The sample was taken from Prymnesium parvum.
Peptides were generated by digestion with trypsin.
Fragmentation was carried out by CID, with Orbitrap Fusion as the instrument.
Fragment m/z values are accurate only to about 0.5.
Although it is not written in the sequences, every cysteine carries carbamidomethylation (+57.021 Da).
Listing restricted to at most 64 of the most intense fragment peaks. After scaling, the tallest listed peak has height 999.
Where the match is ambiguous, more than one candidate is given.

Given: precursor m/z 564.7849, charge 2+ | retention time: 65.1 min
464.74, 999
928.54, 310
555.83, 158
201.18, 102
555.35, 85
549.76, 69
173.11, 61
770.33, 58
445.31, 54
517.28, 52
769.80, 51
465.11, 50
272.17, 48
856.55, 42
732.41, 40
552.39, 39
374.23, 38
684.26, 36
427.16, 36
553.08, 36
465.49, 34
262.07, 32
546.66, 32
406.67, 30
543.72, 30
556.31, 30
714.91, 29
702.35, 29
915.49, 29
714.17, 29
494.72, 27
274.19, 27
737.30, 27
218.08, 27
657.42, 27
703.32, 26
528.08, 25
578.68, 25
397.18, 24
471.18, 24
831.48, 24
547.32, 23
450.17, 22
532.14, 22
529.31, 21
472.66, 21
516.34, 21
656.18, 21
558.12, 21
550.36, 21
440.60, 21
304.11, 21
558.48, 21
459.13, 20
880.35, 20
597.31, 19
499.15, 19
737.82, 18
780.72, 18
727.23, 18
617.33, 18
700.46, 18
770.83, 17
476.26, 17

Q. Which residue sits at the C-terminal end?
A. The residue is lysine (K).

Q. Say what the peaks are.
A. 173.11: a2, 201.18: b2, 374.23: y3, 427.16: b4, 445.31: y4, 464.74: y8^2, 516.34: y5, 555.83: prec-18^2, 684.26: b6, 702.35: y6, 737.30: b7-18, 831.48: y7, 928.54: y8

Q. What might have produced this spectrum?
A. AEPEWAALNK
Confidence: secure, 99%
Runners-up: n/a